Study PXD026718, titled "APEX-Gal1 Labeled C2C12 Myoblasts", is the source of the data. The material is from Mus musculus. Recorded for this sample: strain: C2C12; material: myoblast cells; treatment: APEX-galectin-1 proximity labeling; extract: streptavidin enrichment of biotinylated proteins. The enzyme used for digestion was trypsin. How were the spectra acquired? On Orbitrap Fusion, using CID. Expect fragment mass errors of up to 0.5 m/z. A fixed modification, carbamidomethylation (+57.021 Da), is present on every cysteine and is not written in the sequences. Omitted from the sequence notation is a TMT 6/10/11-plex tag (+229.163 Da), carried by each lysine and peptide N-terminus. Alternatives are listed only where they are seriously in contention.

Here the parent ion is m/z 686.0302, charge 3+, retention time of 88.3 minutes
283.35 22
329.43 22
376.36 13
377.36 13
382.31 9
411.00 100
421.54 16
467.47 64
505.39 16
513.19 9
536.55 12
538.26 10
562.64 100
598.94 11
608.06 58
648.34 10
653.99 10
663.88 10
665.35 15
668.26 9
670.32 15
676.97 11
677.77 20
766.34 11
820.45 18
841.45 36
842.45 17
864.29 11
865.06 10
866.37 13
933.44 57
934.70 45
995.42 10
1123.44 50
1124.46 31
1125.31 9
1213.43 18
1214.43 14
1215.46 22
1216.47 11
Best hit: GPPGPQGLPGQPGTAGEPGR [90%]
Mods: only the fixed ones; From protein: Collagen alpha-1(III) chain (Col3a1, P08121); Residues: 992-1011; Organism: Mus musculus; Measured neutral mass: 2055.069 Da; Residues whose order the peaks leave open: G1-G4, P5-Q6, P9-Q11, P12-E17, P18-R20
Fragment ions: 562.64 y12++ | 467.47 b8++ | 608.06 b11++ | 933.44 b8 | 1123.44 y12 | 841.45 y9 | 1124.46 y12 isotope | 1215.46 b11 | 820.45 b7 | 842.45 y9 isotope | 670.32 y7-NH3 | 864.29 b17++ | 1216.47 b11 isotope | 538.26 b4 | 382.31 b6++